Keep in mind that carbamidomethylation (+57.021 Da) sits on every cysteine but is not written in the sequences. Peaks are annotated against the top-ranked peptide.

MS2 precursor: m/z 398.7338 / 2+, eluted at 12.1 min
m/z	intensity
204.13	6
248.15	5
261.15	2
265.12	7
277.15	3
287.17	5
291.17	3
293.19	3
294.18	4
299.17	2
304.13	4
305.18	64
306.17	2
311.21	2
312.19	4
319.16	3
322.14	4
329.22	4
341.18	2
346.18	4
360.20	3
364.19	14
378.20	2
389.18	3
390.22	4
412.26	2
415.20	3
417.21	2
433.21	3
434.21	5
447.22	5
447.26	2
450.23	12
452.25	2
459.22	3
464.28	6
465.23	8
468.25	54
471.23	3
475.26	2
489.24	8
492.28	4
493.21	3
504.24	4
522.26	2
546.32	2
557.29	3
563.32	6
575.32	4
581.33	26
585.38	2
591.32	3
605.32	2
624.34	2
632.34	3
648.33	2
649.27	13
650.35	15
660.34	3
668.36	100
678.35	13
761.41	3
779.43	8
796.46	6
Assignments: 204.13 = y2 +GK | 305.18 = y3 +T | 468.25 = y4 +Y | 581.33 = y5 +L | 291.17 = y5(2+) | 668.36 = y6 +S | 329.22 = b3 +KSL | 492.28 = b4 +Y | 650.35 = b6 +TG | 287.17 = y3-H2O | 450.23 = y4-H2O | 563.32 = y5-H2O | 311.21 = b3-H2O | 312.19 = b3-NH3 | 475.26 = b4-NH3 | 575.32 = b5-H2O | 632.34 = b6-H2O | 464.28 = a4 | 390.22 = parent-NH3(2+) | 796.46 = parent | 265.12 = internal-YT | 277.15 = internal-LY | 304.13 = internal-YTG-H2O | 322.14 = internal-YTG | 346.18 = internal-SLY-H2O | 364.19 = internal-SLY | 378.20 = internal-LYT | 465.23 = internal-SLYT
Top hit: KSLYTGK
Confidence in the match: confident
Molecular formula: C36H61N9O11 | Calculated monoisotopic mass: 795.4491 Da | Explained intensity: 74% | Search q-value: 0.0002 | From protein: Large ribosomal subunit protein bL25 (rplY, B8GZU9) | Location: 51-57 | Species: Caulobacter vibrioides

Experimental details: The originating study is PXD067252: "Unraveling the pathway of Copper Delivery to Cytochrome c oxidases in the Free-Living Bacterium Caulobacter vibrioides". Sample from Caulobacter vibrioides NA1000. Recorded for this sample: strain: NA1000; material: whole cells. Protein cleavage by trypsin. Instrument of acquisition: timsTOF Pro.